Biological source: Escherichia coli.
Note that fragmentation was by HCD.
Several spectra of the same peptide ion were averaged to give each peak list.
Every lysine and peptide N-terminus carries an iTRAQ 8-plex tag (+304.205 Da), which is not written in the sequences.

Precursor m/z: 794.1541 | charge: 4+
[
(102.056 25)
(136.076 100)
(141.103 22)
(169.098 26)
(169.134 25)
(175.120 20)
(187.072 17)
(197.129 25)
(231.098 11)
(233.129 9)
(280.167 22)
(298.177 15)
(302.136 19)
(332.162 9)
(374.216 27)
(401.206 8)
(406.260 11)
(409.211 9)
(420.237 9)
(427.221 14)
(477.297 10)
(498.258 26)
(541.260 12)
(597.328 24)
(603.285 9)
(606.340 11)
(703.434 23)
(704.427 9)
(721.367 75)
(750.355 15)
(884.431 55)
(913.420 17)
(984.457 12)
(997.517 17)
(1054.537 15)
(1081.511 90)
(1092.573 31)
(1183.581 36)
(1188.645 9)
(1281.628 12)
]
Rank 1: TAEDYLGEPVTEAVITVPAYFNDAQR
Confidence in the match: very strong
Close rivals: none in contention
Formula: C135[13C]7H217N34[15N]O47
Theoretical neutral mass: 3172.5871 Da
Cleavages seen: 16 of 25
Source protein: Chaperone protein DnaK (dnaK, P0A6Y8)
Position in protein: 126-151
Order not fixed by the main ion series: P9-I15, T16-V17, N22-D23, A24-Q25
Ions assigned:
[
(102.056 25) imm E
(136.076 100) imm Y
(141.103 22) int. PA-CO
(169.098 26) int. PA
(169.134 25) int. PV-CO
(175.120 20) y1
(187.072 17) int. GE
(197.129 25) int. PV
(231.098 11) int. TE
(233.129 9) unknown
(280.167 22) int. PVT-H2O
(298.177 15) int. PVT
(302.136 19) int. TEA
(332.162 9) int. PAY
(374.216 27) y3
(401.206 8) int. VTEA
(406.260 11) b1
(409.211 9) unknown
(420.237 9) unknown
(427.221 14) int. EPVT
(477.297 10) b2
(498.258 26) int. PVTEA
(541.260 12) y9^2
(597.328 24) int. PVTEAV
(603.285 9) y5
(606.340 11) b3
(703.434 23) unknown
(704.427 9) unknown
(721.367 75) b4
(750.355 15) y6
(884.431 55) b5
(913.420 17) y7
(984.457 12) y8
(997.517 17) b6
(1054.537 15) b7
(1081.511 90) y9
(1092.573 31) unknown
(1183.581 36) b8
(1188.645 9) unknown
(1281.628 12) y11
]